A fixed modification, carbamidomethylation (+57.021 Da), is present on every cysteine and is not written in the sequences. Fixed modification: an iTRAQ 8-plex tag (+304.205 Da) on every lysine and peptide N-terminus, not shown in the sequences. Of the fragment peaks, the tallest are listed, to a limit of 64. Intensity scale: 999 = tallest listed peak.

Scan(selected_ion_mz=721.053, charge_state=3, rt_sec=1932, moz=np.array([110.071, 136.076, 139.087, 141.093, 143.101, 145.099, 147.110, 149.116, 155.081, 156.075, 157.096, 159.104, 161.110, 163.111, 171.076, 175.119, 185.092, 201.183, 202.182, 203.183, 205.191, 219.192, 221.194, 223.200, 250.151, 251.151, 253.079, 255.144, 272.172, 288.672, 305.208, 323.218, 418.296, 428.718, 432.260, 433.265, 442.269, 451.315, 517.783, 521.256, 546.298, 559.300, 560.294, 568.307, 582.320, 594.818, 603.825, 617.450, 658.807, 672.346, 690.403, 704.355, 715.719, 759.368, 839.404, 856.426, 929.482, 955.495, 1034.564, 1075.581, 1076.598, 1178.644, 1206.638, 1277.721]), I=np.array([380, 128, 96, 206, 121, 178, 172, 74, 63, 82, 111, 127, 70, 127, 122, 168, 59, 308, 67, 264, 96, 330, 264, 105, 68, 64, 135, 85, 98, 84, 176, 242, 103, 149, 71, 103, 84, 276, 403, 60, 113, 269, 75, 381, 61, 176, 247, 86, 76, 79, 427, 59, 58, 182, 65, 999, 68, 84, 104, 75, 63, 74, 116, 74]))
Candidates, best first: {"RDVIMDTAVPSNTGQPR": 0.99}
Explained intensity: 38%
Bond coverage: 9 of 16
Protein: Putative basement membrane-specific heparan sulfate proteoglycan core protein isoform X11 (C7M84_005268, A0A3R7SUV3)
Protein's organism: Penaeus vannamei
Observed mass: 2160.137 Da
Termini: one end was not made by the enzyme
Order taken from the database: R1-D2, V3-D6, N12-Q15
Assigned peaks: {"175.119": "y1", "272.172": "y2", "672.346": "y6", "759.368": "y7", "856.426": "y8", "428.718": "y8²⁺", "955.495": "y9", "288.672": "b2²⁺", "1034.564": "b6", "517.783": "b6²⁺", "568.307": "b7²⁺", "1206.638": "b8", "603.825": "b8²⁺", "255.144": "y2-NH3", "839.404": "y8-NH3", "559.300": "b7-H2O²⁺", "594.818": "b8-H2O²⁺", "1178.644": "a8"}

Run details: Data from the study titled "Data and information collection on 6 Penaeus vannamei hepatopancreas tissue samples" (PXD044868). The sample under study is from Penaeus vannamei. Sample conditions: material: hepatopancreas; treatment: white spot syndrome virus infection; time: 12 h post infection. Proteolytic enzyme: trypsin. Analysis was carried out on Q Exactive HF.